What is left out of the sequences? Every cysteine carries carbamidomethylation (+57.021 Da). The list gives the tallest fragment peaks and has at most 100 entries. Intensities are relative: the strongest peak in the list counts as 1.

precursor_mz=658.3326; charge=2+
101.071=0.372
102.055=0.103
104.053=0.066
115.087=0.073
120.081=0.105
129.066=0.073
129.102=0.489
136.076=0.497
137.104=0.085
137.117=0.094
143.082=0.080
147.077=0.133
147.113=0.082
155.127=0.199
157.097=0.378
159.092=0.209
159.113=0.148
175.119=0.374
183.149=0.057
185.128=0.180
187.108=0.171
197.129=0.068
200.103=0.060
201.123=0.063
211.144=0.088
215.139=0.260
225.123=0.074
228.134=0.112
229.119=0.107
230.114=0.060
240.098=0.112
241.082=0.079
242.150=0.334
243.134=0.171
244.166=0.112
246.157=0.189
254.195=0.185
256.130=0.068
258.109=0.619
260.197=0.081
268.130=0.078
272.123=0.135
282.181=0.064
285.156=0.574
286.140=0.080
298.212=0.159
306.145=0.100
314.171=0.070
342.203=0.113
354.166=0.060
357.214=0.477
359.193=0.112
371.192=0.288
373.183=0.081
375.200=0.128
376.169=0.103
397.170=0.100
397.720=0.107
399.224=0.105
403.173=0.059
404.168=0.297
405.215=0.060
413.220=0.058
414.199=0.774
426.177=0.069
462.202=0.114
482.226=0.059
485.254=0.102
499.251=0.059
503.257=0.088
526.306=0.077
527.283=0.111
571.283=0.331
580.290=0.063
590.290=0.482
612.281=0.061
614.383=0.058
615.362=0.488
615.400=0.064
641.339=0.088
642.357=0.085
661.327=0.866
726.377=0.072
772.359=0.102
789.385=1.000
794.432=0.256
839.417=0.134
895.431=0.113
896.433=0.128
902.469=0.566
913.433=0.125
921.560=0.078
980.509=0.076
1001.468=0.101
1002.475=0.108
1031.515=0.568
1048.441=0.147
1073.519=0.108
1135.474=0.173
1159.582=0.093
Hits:
1. [+43.0058]-IQELQASQEAR (0.99)
Elemental formula: C53H90N18O21 | Theoretical neutral mass: 1314.6528 Da | Precursor error: -1.6 ppm | Intensity explained: 54% | Bond coverage: 10 of 10 | Protein: Mitotic spindle assembly checkpoint protein MAD1 (MAD1L1, Q9Y6D9) | Location: 208-218 | Protein's organism: Homo sapiens | Measured neutral mass: 1314.651 Da | Order taken from the database: none
Annotated peaks:
175.119	y(1)
246.157	y(2)
375.200	y(3)
503.257	y(4)
590.290	y(5)
661.327	y(6)
789.385	y(7)
902.469	y(8)
1031.515	y(9)
580.290	y(10)++
157.097	b(1)
285.156	b(2)
414.199	b(3)
527.283	b(4)
726.377	b(6)
772.359	y(7)-NH3
571.283	y(10)-H2O++
268.130	b(2)-NH3
397.170	b(3)-NH3
129.102	a(1)
200.103	QA internal
215.139	EL-CO internal
225.123	EL-H2O internal
230.114	QE-CO internal
240.098	QE-H2O internal
242.150	LQ internal
243.134	EL internal
258.109	QE internal
371.192	QEL internal
499.251	QELQ internal
101.071	Q immonium
102.055	E immonium

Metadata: The sample under study is from Homo sapiens. Sample details: material: cells; strain: 143B.TK- and its rho0 derivative (mixed); method: SILAC labelling, Q Exactive; silac mix: rho0 cells versus parental 143B.TK- cells. The protein sample was treated with trypsin for digestion. Fragmentation was carried out by HCD.